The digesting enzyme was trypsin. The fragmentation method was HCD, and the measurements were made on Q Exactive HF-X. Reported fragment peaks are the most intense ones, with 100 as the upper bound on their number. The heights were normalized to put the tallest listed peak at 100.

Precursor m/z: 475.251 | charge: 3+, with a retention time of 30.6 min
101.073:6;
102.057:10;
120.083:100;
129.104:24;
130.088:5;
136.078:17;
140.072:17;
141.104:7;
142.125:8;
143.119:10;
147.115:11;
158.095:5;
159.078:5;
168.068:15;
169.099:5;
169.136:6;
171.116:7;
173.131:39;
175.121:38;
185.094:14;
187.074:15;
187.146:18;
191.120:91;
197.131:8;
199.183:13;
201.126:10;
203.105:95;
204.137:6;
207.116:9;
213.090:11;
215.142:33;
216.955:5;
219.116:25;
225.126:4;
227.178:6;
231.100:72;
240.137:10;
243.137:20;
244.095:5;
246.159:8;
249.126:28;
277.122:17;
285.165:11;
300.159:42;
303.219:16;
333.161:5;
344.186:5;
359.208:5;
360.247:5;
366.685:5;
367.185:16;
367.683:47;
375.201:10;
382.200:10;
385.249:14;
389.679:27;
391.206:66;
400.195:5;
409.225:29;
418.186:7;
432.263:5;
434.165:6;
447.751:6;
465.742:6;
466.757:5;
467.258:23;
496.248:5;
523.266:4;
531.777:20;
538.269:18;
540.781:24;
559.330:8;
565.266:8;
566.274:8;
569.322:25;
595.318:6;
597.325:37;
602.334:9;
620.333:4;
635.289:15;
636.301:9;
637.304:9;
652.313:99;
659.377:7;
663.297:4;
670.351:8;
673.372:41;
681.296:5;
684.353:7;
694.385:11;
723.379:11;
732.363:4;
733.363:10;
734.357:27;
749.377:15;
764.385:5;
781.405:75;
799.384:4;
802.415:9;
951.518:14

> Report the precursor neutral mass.
By the relation M = (m/z − 1.00728) × 3, M is 1422.731 Da.

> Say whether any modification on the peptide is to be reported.
No reportable modification.

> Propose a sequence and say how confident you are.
{"TELEGLPDHEKR": 0.99}

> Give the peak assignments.
203.105: a2, 781.405: y6, 231.100: b2, 391.206: y6^2+, 300.159: internal-LEG, 175.121: y1, 597.325: y10^2+, 569.322: y4, 540.781: y9^2+, 467.258: y8-H2O^2+, 531.777: y9-H2O^2+, 303.219: y2, 951.518: y8, 285.165: y4^2+, 213.090: b2-H2O, 382.200: y6-H2O^2+, 102.057: imm. E, 684.353: y5, 447.751: y7^2+, 432.263: y3, 344.186: b3, 158.095: y1-NH3, 764.385: y6-NH3

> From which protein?
Diacylglycerol kinase (C122C_0612, A0ABP2B552, Leuconostoc gasicomitatum), residues 9 to 20; number of other genes with the same peptide: 1.

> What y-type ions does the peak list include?
y1, y2, y3, y4, y5, y6, y7, y8, y9 and y10.

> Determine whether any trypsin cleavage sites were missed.
The enzyme failed to cut after K11, giving a count of 1.

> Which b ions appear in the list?
b2 and b3.